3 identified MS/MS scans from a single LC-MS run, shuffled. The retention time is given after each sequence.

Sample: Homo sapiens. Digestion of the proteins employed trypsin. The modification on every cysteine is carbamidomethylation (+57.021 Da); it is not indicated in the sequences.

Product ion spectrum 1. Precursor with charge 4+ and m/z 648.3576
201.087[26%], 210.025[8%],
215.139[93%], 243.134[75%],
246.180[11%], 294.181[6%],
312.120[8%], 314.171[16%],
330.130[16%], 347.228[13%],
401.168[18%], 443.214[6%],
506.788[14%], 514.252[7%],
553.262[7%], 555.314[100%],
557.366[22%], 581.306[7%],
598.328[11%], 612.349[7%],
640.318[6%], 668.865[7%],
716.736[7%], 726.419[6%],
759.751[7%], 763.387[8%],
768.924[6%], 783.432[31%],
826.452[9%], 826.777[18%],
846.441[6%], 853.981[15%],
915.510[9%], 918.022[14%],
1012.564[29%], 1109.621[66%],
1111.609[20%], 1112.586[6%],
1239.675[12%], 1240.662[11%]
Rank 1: IEAEEAIKGLNGQKPPGATEPITVK, confident
What each peak is:
201.087  int. EA
215.139  a2
243.134  b2
246.180  y2
312.120  int. EAE-18
314.171  b3
330.130  int. EAE
347.228  y3
401.168  int. AEEA
443.214  b4
506.788  y10^2
553.262  int. PPGATE
555.314  y11^2
557.366  y5
612.349  y18^3
716.736  y21^3
759.751  y22^3
768.924  y15^2
783.432  y23^3
826.452  y24^3
853.981  y17^2
915.510  y9
918.022  y18^2
1012.564  y10
1109.621  y11
Eluted at 34.9 min

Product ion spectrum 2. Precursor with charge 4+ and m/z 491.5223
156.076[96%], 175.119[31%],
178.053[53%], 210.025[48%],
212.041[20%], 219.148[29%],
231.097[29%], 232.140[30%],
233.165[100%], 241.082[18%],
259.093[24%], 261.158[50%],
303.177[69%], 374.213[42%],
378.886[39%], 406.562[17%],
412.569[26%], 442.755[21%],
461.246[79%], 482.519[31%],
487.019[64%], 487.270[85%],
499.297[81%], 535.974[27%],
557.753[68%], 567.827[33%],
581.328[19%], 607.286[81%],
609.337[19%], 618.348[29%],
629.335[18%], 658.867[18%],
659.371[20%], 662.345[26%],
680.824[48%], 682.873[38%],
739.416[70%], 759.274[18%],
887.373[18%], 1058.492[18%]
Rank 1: EEVKLETHIRVPASAAGR, confident
What each peak is:
175.119  y1
231.097  a2
232.140  y2
241.082  b2-18
259.093  b2
303.177  y3
374.213  y4
378.886  y11^3
442.755  y9^2
461.246  y5
487.019  precursor-18^4
487.270  precursor-17^4
499.297  y10^2
535.974  y15^3
567.827  y11^2
581.328  b5-18
609.337  b10-18^2
618.348  b10^2
629.335  y7
658.867  b11-18^2
659.371  b11-18^2+i
682.873  y13^2
739.416  y14^2
Eluted at 26.7 min

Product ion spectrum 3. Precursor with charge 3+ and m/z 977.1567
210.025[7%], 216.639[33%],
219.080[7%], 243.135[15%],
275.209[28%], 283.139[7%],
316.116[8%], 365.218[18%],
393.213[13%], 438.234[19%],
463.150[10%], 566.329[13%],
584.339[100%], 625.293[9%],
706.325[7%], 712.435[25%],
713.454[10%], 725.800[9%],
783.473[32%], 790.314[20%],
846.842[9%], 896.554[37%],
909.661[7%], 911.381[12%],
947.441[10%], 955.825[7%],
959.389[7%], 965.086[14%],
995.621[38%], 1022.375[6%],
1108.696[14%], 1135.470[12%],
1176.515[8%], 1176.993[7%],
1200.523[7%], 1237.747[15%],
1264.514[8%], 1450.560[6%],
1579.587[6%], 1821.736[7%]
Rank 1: AM(+15.99)DEMNGKEIEGEEIEIVLAKPPDKK, confident
What each peak is:
219.080  b2
243.135  int. EI
275.209  y2
438.234  int. KPPD
463.150  b4
566.329  y5-18
584.339  y5
712.435  y6
725.800  b13^2
783.473  y7
790.314  b14^2
846.842  b15^2
896.554  y8
911.381  b16^2
955.825  precursor-64^3
995.621  y9
1022.375  b9
1108.696  y10
1135.470  b10
1200.523  b11-64
1237.747  y11
1264.514  b11
1450.560  b13
1821.736  b16
Eluted at 38.2 min